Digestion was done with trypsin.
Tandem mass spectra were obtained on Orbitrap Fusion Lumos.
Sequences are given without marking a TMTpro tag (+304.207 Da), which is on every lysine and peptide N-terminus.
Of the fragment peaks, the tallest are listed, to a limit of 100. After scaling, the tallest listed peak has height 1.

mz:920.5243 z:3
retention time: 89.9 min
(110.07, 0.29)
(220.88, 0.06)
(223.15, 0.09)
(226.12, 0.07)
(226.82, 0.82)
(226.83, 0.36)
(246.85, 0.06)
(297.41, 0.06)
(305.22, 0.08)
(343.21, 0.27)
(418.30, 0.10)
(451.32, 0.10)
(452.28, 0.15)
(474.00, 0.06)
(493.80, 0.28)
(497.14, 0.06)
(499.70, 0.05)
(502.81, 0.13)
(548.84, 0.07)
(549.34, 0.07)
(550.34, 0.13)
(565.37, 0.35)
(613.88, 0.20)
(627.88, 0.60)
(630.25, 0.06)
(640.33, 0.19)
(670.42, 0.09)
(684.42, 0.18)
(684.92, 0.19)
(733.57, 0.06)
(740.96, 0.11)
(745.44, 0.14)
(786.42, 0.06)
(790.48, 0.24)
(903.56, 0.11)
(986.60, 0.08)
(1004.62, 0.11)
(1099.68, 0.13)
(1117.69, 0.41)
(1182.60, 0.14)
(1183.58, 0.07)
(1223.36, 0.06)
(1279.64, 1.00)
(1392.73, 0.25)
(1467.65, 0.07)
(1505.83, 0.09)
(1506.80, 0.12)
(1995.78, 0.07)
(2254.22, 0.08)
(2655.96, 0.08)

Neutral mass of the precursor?
M = (m/z − 1.00728) × 3 = 2758.551 Da.

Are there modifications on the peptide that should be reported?
No, nothing to report.

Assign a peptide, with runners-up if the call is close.
LFPQITLHILPPTQVAMPDAPR
Confidence in the match: secure, 99%

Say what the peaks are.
{"y12": 1279.64, "b8(2+)": 627.88, "b7": 1117.69, "b2": 565.37, "imm(H)": 110.07, "y3": 343.21, "y13": 1392.73, "b4": 790.48, "b9(2+) isotope": 684.92, "y12(2+)": 640.33, "b9(2+)": 684.42, "y11": 1182.60, "b7-18": 1099.68, "b5": 903.56, "b6": 1004.62, "b10(2+)": 740.96, "b1": 418.30, "y14": 1505.83, "whole tag": 305.22, "b6-18": 986.60, "internal PQ": 226.12}

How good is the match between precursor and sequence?
Theory gives m/z 920.5249; the error is then -0.7 ppm.

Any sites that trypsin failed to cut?
The peptide contains none.

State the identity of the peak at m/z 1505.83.
The ion y14 gives the peak at m/z 1505.83; it corresponds to the last 14 residues (ILPPTQVAMPDAPR), charge 1+.